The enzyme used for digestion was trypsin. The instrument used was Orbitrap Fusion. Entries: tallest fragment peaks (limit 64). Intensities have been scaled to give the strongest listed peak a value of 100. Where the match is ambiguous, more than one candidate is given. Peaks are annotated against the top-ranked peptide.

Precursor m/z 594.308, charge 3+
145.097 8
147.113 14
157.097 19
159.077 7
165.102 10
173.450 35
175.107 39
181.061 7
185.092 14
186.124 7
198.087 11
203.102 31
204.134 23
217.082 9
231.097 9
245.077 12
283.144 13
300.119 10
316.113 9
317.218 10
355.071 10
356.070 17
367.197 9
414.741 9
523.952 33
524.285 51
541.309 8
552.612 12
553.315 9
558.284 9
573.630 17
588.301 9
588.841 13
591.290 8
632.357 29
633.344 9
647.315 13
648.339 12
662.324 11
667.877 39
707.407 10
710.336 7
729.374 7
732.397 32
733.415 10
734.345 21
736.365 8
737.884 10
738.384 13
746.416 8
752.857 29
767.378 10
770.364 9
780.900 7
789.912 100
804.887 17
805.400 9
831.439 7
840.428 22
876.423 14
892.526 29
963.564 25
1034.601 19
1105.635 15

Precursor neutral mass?
1779.902 Da; that is (m/z − 1.00728) times 3.

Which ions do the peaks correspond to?
147.113: y1 | 204.134: y2 | 317.218: y3 | 707.407: y6 | 892.526: y8 | 963.564: y9 | 1034.601: y10 | 1105.635: y11 | 588.841: y12 2+ | 632.357: y13 2+ | 667.877: y14 2+ | 732.397: y15 2+ | 789.912: y16 2+ | 840.428: y17 2+ | 203.102: b2 | 186.124: y2-H2O | 780.900: y16-H2O 2+ | 185.092: b2-H2O | 300.119: b3-H2O | 175.107: a2 | 588.301: parent-H2O 3+ | 159.077: internal AS | 217.082: internal TD | 245.077: internal DE | 316.113: internal DEA

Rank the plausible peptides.
TTDEASAAAAGKYQVIGK
Match confidence: 99%
Could also be: nothing close